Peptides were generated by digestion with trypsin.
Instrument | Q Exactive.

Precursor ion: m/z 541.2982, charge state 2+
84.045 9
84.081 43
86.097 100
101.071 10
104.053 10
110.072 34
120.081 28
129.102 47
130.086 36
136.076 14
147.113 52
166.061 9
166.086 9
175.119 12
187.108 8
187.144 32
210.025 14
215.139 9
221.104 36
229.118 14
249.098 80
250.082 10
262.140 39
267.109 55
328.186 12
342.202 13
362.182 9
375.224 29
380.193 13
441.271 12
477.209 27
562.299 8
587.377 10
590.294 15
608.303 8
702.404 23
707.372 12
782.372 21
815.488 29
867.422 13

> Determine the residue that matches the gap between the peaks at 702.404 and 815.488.
That is a gap of 113.084, so it matches leucine or isoleucine (L/I) (residue mass 113.084).

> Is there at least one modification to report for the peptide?
No, there is none to report.

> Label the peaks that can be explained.
y1+ = 147.113, y2+ = 262.140, y3+ = 375.224, y5+ = 587.377, y6+ = 702.404, y7+ = 815.488, b2+ = 267.109, b3+ = 380.193, b5+ = 608.303, b6+ = 707.372, y1-H2O+ = 129.102, y1-NH3+ = 130.086, b2-H2O+ = 249.098, b3-H2O+ = 362.182, b4-H2O+ = 477.209, b5-H2O+ = 590.294, internal-ID = 229.118, internal-DLV = 328.186, internal-IDL = 342.202, internal-IDLV = 441.271, immonium E-H2O = 84.045, immonium K-NH3 = 84.081, immonium L/I = 86.097, immonium H = 110.072

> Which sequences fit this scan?
EHIDLVLDK
Conf.: 99%
Also possible: none close

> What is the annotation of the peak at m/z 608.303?
The ion at m/z 608.303 is b5+, corresponding to the first 5 residues (EHIDL), charge 1+.

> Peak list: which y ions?
y1, y2, y3, y5, y6 and y7.

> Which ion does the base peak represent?
Ion: immonium L/I. m/z: 86.097. Corresponds to the immonium ion of leucine or isoleucine.